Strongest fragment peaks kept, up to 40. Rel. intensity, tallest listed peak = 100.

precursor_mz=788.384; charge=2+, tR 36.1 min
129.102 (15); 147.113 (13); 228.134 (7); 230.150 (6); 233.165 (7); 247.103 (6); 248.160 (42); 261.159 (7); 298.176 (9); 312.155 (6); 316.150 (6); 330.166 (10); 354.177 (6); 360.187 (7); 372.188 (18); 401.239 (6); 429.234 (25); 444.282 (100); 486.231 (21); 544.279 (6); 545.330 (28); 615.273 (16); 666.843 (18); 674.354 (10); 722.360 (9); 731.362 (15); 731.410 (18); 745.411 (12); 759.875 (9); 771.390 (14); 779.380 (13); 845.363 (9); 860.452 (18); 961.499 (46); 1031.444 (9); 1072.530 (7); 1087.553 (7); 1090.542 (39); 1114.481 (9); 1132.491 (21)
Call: GGEK(+114.04)ETEWTPVTK (0.99)
PTMs: a diglycine remnant of ubiquitin on K4
Formula: C68H106N18O25
Matched intensity: 79%
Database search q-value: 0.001
Source protein: Small ribosomal subunit protein uS5 (rps-2, P51403)
Location: 50-62
Organism: Caenorhabditis elegans
Measured neutral mass: 1574.753 Da
Ions assigned:
ion	m/z
y1+	147.113
y2+	248.160
y4+	444.282
y5+	545.330
y6+	731.410
y7+	860.452
y8+	961.499
y9+	1090.542
y10++	666.843
y11++	731.362
y12++	759.875
b4+	486.231
b5+	615.273
b7+	845.363
b8+	1031.444
b9+	1132.491
y1-H2O+	129.102
y2-H2O+	230.150
y9-H2O+	1072.530
y11-H2O++	722.360
b9-H2O+	1114.481
precursor-H2O++	779.380
internal TPV	298.176
internal EK(+114.04)-H2O	354.177
internal EK(+114.04)	372.188

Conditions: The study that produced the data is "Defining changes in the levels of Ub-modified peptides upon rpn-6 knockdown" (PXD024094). Organism: Caenorhabditis elegans. Conditions of this sample: material: whole worms; genotype: wild type; time: day 5 of adulthood; extract: diGly (K-ε-GG) peptide enrichment; treatment: vector RNAi (control). Peptides were generated by digestion with trypsin. Run on Q Exactive HF, fragmented with HCD.